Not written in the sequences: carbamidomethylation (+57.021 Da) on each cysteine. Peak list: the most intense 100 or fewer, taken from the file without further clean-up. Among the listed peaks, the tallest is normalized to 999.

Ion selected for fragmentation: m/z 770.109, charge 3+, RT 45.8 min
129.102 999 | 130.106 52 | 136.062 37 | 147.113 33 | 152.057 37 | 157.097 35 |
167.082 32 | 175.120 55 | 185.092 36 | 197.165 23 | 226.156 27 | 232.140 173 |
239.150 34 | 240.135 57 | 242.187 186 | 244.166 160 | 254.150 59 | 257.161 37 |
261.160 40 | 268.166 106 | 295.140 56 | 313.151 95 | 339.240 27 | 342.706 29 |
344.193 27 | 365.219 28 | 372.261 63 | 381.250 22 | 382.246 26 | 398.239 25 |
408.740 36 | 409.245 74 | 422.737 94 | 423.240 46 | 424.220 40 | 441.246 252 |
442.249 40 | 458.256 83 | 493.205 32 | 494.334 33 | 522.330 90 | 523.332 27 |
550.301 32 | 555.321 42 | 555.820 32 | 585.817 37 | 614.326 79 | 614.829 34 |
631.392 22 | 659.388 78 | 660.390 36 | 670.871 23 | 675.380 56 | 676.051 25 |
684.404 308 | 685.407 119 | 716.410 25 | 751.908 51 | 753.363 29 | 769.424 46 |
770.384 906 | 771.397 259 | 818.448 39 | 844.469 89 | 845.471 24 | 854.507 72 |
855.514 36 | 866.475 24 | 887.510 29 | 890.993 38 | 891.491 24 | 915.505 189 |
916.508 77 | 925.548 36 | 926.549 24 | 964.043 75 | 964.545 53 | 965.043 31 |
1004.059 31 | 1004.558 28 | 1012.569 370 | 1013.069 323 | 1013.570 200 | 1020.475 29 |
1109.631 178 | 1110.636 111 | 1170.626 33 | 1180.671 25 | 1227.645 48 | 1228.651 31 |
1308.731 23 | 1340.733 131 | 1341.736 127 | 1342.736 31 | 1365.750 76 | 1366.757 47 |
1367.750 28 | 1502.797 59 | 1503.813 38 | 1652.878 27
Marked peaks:
y1 147.113
y2 244.166
y3 372.261
y6 684.404
y6^2+ 342.706
y8 854.507
y9 925.548
y11 1109.631
y11^2+ 555.321
y12 1180.671
y13 1308.731
y14 1365.750
y15 1502.797
y15^2+ 751.908
y19^2+ 964.043
y20^3+ 675.380
b1 157.097
b3 382.246
y2-H2O 226.156
y20-NH3^2+ 1004.059
b2-NH3 268.166
b3-NH3 365.219
a1 129.102
internal PS-H2O 167.082
internal PS 185.092
internal QK 257.161
internal PSQ-H2O 295.140
internal PSQ 313.151
internal SQK 344.193
internal PPTL 409.245
internal PSQK 441.246
internal PPTLI 522.330
internal PPTLIH 659.388
a1 isotope 130.106
internal PSQK isotope 442.249
internal PPTLI isotope 523.332
y11^2+ isotope 555.820
internal PPTLIH isotope 660.390
y6 isotope 685.407
y8 isotope 855.514
y9 isotope 926.549
y19^2+ isotope 964.545
y19^2+ 2nd isotope 965.043
y20-NH3^2+ isotope 1004.558
y11 isotope 1110.636
y14 isotope 1366.757
y14 2nd isotope 1367.750
y15 isotope 1503.813
Likeliest peptide: (+43.01)-LKPPTLIHGQAPSAGLPSQKPK - 0.98
Modified residues: carbamylation on the N-terminus
Calculated mass: 2307.3063 Da
Backbone bonds with an ion: 14 of 21
Taxon: Homo sapiens
Observed mass: 2307.305 Da

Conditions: Organism(s): Homo sapiens. Experimental condition: clinical group: histologically normal; time: adult; material: CD4+ T cells; extract: basic reversed-phase peptide fractionation; method: basic reversed-phase fractionation, LTQ Orbitrap Elite; fraction: 13. The proteins had been digested by trypsin. Precursor fragmentation: HCD.